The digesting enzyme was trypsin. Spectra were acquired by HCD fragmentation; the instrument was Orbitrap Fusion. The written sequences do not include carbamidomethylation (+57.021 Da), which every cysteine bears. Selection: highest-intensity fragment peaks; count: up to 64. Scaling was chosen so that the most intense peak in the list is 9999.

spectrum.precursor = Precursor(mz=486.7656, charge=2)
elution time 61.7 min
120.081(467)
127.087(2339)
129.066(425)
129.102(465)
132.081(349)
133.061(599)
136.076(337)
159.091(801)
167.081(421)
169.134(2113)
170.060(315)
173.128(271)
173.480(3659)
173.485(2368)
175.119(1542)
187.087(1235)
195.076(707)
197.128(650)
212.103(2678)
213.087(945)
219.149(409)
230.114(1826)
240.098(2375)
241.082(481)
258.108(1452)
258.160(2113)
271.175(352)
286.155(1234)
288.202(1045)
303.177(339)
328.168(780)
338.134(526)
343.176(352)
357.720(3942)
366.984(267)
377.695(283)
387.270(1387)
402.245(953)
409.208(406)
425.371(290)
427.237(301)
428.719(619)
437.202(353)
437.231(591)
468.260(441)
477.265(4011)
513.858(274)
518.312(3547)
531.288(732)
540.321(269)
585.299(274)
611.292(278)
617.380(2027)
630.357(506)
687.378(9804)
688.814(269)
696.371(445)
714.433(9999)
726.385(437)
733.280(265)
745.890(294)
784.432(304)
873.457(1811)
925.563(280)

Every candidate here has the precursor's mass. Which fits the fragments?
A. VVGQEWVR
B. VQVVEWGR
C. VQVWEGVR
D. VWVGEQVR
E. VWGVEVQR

Answer: E

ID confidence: 99%
Peak assignments: 175.119 [y1], 303.177 [y2], 402.245 [y3], 531.288 [y4], 630.357 [y5], 687.378 [y6], 873.457 [y7], 437.231 [y7++], 286.155 [b2], 343.176 [b3], 428.719 [y7-NH3++], 258.160 [a2], 159.091 [imm. W]
Another precursor seems to contribute: QEPVMVLR, 2+, precursor 486.27. Ions: 258.108 [b2], 288.202 [y2], 387.270 [y3], 518.312 [y4], 617.380 [y5], 714.433 [y6]